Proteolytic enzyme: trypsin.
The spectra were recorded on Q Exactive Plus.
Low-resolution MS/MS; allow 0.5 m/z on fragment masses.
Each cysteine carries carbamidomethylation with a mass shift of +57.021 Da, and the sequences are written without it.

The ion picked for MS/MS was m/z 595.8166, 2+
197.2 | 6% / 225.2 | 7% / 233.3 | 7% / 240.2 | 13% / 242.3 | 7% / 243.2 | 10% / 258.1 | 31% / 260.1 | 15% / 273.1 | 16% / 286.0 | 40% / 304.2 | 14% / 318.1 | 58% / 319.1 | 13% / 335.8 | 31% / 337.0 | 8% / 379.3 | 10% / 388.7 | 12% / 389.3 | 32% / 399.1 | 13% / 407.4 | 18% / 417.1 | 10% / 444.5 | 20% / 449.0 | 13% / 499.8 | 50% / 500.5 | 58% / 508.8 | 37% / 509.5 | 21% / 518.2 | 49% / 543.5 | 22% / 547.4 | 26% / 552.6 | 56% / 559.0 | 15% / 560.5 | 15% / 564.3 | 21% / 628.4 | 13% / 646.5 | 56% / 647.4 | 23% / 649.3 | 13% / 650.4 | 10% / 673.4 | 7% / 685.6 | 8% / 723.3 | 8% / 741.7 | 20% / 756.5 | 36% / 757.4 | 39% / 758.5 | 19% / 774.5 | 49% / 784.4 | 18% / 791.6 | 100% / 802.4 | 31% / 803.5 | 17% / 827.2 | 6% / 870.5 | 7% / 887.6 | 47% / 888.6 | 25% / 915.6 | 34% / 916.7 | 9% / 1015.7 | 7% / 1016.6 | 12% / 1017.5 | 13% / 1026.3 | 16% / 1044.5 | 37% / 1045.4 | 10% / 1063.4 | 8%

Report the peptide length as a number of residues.
10 residues in total.

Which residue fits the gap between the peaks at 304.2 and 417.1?
They sit 112.9 apart, and that matches leucine or isoleucine (L/I) (residue mass 113.1).

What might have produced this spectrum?
SSELQKEIEK [99%]

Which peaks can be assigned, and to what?
286.0 b3-H2O
304.2 b3
389.3 y3
399.1 b4-H2O
417.1 b4
444.5 y7 2+
508.8 y8 2+
518.2 y4
552.6 y9 2+
628.4 y5-H2O
646.5 y5
647.4 y5 iso1
673.4 b6
774.5 y6
784.4 b7-H2O
802.4 b7
803.5 b7 iso1
870.5 y7-NH3
887.6 y7
888.6 y7 iso1
915.6 b8
916.7 b8 iso1
1016.6 y8
1044.5 b9
1045.4 b9 iso1

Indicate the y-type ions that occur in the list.
y3, y4, y5, y6, y7, y8 and y9.

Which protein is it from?
Repressor Rok (rok, O34857), residues 137 to 146.

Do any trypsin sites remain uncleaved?
1 altogether: after K6.